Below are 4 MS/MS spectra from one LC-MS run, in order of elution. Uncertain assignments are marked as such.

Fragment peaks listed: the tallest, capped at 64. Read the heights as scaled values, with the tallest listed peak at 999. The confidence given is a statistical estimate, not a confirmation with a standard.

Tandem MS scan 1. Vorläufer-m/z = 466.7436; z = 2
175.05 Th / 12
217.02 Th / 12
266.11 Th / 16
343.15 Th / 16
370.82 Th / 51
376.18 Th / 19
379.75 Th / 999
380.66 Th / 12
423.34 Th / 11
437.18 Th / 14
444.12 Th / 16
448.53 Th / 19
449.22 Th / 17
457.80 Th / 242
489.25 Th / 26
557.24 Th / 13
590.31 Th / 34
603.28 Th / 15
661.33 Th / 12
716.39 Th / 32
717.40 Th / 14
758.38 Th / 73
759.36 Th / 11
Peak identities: no ion series assigned
Best match: unidentified

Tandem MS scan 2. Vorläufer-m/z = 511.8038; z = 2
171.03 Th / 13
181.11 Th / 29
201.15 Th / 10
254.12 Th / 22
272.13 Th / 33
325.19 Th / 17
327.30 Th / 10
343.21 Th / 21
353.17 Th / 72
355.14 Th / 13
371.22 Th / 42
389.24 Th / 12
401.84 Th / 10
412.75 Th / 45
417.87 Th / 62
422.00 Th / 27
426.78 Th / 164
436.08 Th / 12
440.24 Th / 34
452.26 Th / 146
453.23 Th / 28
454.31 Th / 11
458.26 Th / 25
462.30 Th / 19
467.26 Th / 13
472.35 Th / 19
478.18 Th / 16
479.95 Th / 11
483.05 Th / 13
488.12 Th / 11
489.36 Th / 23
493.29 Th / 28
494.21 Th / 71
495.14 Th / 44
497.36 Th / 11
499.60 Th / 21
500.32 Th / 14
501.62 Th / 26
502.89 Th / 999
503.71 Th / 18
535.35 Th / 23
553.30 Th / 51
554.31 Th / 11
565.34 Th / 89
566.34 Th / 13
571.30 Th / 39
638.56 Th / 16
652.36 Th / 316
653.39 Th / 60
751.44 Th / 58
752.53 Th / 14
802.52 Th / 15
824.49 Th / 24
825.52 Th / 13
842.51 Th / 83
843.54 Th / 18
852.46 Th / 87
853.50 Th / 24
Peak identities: no ion series assigned
Best match: no confident match

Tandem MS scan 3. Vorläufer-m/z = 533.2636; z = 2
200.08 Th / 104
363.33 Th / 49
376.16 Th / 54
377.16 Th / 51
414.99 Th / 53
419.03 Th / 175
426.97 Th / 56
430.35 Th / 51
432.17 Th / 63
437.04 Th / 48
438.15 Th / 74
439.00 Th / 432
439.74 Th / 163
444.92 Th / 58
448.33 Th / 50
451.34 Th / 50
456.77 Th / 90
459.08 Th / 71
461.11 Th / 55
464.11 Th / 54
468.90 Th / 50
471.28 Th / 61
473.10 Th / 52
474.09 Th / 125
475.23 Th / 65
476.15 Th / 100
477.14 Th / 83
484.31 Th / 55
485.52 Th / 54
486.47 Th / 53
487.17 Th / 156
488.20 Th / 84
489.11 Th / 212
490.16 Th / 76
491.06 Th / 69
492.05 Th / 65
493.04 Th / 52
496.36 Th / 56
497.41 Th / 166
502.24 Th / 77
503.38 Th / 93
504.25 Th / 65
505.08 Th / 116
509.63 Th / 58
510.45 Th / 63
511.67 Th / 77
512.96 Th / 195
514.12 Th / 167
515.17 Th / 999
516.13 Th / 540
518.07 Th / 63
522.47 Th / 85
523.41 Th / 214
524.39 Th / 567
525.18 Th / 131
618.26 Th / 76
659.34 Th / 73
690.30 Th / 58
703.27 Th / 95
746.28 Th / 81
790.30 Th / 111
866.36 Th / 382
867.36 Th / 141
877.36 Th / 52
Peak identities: no ion series assigned
Best match: unassigned

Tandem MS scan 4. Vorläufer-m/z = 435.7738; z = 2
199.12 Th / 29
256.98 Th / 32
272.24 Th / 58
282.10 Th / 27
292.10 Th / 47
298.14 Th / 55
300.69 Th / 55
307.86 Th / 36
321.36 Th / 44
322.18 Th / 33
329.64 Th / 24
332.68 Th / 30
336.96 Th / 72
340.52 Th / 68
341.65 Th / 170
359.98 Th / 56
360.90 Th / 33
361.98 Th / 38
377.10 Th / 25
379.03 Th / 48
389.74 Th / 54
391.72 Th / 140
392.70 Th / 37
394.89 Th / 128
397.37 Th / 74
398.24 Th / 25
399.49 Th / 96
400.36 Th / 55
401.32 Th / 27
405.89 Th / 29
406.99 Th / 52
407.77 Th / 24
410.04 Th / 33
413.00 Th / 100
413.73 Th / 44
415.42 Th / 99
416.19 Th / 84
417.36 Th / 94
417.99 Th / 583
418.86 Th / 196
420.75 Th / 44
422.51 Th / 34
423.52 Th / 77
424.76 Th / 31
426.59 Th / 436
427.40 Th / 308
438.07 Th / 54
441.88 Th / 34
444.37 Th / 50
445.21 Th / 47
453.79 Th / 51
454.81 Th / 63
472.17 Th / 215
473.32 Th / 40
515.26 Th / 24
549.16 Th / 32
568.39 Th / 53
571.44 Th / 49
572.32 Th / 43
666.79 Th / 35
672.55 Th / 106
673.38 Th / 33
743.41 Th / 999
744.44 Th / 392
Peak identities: no ion series assigned
Best match: unassigned

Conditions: The biological source of the sample is Drosophila melanogaster. Sample details: strain: Schneider 2 (S2) cells; material: cultured cells; medium: Sf-900II serum-free medium. Proteolysis: trypsin. Fragment masses are of low resolution, good to about 0.5 m/z.